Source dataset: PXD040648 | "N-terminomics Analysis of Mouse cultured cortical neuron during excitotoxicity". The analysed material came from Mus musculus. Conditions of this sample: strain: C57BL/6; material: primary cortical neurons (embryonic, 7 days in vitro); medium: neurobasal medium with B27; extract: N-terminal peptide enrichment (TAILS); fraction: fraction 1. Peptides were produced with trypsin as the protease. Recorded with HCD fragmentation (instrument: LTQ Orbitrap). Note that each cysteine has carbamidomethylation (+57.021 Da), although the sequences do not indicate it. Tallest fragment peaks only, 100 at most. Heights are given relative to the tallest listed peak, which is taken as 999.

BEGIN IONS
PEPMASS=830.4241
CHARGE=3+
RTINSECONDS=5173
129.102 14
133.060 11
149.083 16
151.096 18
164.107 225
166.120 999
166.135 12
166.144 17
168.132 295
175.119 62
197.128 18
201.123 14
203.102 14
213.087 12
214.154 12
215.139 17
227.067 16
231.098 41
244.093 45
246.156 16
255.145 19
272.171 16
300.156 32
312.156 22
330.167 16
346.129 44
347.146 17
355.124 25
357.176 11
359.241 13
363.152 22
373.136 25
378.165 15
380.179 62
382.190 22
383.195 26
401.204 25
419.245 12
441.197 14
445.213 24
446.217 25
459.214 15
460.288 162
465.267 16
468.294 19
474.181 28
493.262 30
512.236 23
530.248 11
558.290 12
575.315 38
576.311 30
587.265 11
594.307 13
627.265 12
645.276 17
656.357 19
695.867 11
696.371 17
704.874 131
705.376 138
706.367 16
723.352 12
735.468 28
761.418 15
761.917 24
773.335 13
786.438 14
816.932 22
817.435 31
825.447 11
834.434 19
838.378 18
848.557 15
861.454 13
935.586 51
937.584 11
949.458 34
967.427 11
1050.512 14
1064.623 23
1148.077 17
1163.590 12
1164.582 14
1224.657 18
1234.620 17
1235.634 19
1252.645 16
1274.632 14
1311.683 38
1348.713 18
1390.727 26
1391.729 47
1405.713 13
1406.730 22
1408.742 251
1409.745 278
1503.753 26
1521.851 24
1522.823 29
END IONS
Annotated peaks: [(168.132, "a1"), (175.119, "y1"), (246.156, "y2"), (300.156, "ADL internal"), (312.156, "DLT-H2O internal"), (330.167, "DLT internal"), (355.124, "EDQ-H2O internal"), (357.176, "DQL internal"), (359.241, "y3"), (373.136, "EDQ internal"), (382.190, "b3"), (401.204, "ADLT internal"), (460.288, "y4"), (468.294, "y8(2+)"), (474.181, "TEDQ internal"), (558.290, "y5-NH3"), (575.315, "y5"), (695.867, "y12-H2O(2+)"), (696.371, "y12-H2O(2+)+i"), (704.874, "y12(2+)"), (705.376, "y12(2+)+i"), (735.468, "y6"), (761.418, "y13(2+)"), (761.917, "y13(2+)+i"), (816.932, "y14-NH3(2+)"), (817.435, "y14-NH3(2+)+i"), (825.447, "y14(2+)"), (848.557, "y7"), (935.586, "y8"), (1064.623, "y9"), (1224.657, "y10"), (1311.683, "y11"), (1390.727, "y12-H2O"), (1408.742, "y12"), (1409.745, "y12+i")]
Match: (me2+4)-YADLTEDQLPSCESLK(me2+4)DTIAR - probable
Formula: C106H165[2H]8N27O39S
Precursor mass error: -4.1 ppm
Matched intensity: 44%
Bond coverage: 15 of 20